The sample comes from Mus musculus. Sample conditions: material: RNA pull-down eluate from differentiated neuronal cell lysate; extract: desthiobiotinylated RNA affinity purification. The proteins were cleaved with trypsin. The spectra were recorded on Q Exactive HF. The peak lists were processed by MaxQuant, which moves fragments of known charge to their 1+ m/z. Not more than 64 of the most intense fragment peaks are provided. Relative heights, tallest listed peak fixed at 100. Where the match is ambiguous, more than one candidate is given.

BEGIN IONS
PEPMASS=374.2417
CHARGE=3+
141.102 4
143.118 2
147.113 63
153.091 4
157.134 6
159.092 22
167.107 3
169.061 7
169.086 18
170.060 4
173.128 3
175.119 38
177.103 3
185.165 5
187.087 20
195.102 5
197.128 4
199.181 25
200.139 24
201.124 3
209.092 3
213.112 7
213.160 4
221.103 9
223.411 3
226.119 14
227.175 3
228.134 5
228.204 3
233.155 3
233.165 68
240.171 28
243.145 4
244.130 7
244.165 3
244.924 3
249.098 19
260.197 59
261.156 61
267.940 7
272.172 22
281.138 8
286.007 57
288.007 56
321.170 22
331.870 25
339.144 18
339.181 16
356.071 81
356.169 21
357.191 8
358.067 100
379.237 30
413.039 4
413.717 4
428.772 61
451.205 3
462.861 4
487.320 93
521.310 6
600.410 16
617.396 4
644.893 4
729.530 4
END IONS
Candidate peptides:
* FLLFGLIGLK 0.80
* something else 0.20
Identified fragments: 147.11 y1, 260.20 y2, 600.41 y6, 487.32 y9++, 261.16 b2, 521.31 b4, 243.15 b2-H2O, 233.17 a2